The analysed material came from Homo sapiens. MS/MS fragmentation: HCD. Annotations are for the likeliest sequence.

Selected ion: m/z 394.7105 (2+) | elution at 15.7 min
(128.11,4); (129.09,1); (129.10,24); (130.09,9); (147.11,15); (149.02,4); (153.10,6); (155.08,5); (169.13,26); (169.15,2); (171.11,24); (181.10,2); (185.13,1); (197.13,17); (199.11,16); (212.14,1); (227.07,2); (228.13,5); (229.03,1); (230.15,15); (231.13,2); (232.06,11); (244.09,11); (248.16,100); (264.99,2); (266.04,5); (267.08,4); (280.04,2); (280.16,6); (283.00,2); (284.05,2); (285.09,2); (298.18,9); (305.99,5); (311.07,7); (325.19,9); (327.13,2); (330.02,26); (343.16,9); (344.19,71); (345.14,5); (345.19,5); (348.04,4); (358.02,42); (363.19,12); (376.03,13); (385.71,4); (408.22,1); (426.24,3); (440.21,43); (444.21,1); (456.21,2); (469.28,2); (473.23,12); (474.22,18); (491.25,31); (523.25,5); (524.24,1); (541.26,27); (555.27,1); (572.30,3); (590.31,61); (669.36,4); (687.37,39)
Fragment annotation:
  147.11 y1
  248.16 y2
  363.19 y3
  491.25 y4
  590.31 y5
  687.37 y6
  344.19 y6²⁺
  199.11 b2
  298.18 b3
  426.24 b4
  541.26 b5
  129.10 y1-H2O
  130.09 y1-NH3
  230.15 y2-H2O
  231.13 y2-NH3
  473.23 y4-H2O
  474.22 y4-NH3
  572.30 y5-H2O
  669.36 y6-H2O
  181.10 b2-H2O
  280.16 b3-H2O
  408.22 b4-H2O
  523.25 b5-H2O
  171.11 a2
  385.71 precursor-H2O²⁺
  169.13 internal-PV-CO
  197.13 internal-PV
  228.13 internal-VQ
  244.09 internal-QD
  325.19 internal-PVQ
  327.13 internal-QDT-H2O
  343.16 internal-VQD
  345.14 internal-QDT
  440.21 internal-PVQD
  444.21 internal-VQDT
ID: TPVQDTK
Probability: 0.99
Monoisotopic mass: 787.4076 Da | Matched intensity: 80% | Cleavages seen: 6 of 6 | Source protein: CapZ-interacting protein (RCSD1, Q6JBY9) | Location: 409-415 | Protein's organism: Homo sapiens | Residues whose order the peaks leave open: none